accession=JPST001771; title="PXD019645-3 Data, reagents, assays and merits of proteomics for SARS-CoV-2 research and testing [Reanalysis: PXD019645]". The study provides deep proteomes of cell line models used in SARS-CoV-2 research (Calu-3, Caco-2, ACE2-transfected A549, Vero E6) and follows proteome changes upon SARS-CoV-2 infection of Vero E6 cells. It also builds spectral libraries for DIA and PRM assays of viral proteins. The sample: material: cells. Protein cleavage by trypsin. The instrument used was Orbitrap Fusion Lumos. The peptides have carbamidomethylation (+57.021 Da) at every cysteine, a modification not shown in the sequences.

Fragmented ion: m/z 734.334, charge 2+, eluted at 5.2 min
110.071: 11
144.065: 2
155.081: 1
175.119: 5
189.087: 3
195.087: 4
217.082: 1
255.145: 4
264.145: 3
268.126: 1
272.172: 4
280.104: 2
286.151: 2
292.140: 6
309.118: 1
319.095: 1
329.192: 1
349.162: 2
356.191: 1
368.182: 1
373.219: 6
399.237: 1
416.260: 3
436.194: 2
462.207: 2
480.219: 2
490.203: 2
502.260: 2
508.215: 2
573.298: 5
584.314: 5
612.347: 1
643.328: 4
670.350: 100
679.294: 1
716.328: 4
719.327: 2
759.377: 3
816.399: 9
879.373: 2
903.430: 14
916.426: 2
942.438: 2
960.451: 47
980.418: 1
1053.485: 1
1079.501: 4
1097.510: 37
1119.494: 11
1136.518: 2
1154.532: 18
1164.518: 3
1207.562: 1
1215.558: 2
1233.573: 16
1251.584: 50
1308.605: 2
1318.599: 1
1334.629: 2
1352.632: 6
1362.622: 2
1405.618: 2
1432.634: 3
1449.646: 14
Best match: DTPGHGSGWAETPR
Confidence: high
Share of listed intensity explained: 60%; Measured neutral mass: 1466.653 Da; Stretches of unproven order: none
Peaks accounted for: 110.071 [immonium H], 155.081 [internal-PG], 175.119 [y_1], 189.087 [a_2], 195.087 [internal-GH], 217.082 [b_2], 255.145 [y_2-17], 272.172 [y_2], 292.140 [internal-PGH], 349.162 [internal-PGHG], 356.191 [y_3-17], 373.219 [y_3], 436.194 [internal-PGHGS], 480.219 [a_5], 490.203 [b_5-18], 502.260 [y_4], 508.215 [b_5], 573.298 [y_5], 759.377 [y_6], 816.399 [y_7], 903.430 [y_8], 942.438 [y_9-18], 960.451 [y_9], 1079.501 [y_10-18], 1097.510 [y_10], 1136.518 [y_11-18], 1154.532 [y_11], 1233.573 [y_12-18], 1251.584 [y_12], 1334.629 [y_13-18], 1352.632 [y_13]